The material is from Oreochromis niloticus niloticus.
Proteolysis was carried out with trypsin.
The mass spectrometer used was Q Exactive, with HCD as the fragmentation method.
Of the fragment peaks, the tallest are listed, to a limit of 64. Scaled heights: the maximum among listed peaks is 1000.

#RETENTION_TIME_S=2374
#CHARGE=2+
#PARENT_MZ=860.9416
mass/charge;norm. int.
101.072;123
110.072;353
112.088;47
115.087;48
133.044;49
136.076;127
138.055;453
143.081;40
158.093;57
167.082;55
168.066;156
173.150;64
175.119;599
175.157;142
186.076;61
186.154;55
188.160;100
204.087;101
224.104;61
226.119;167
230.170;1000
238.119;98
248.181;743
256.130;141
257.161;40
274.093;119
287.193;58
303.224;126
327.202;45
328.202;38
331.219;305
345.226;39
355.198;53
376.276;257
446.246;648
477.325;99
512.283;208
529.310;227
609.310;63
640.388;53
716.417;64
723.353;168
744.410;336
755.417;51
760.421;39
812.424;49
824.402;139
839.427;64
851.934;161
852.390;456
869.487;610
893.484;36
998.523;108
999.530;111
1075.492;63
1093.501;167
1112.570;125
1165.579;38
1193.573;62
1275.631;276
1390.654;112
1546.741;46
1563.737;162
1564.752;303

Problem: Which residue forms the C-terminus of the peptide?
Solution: Arginine (R)

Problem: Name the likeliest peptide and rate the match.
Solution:
* [TMT6plex]-TDYNEPGSVPSAVR (secure)

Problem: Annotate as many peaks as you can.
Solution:
- 112.088: immonium R-NH3
- 136.076: immonium Y
- 158.093: y1-NH3
- 175.119: y1
- 230.170: tag ion
- 238.119: internal PSA-H2O
- 256.130: internal PSA
- 257.161: y2-NH3
- 303.224: a1
- 328.202: y3-NH3
- 331.219: b1
- 345.226: y3
- 355.198: internal VPSA
- 446.246: b2
- 512.283: y5-NH3
- 529.310: y5
- 609.310: b3
- 723.353: b4
- 824.402: a5
- 851.934: parent-H2O²⁺
- 852.390: b5
- 869.487: y9
- 998.523: y10
- 999.530: y10 iso1
- 1075.492: b8-H2O
- 1093.501: b8
- 1112.570: y11
- 1275.631: y12
- 1390.654: y13

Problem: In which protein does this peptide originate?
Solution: Spen family transcriptional repressor (SPEN, A0A669C6U9), residues 76 to 89.

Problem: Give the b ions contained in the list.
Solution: b1, b2, b3, b4, b5 and b8.

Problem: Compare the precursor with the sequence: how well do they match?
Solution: Computed m/z 860.9388, giving +3.2 ppm error.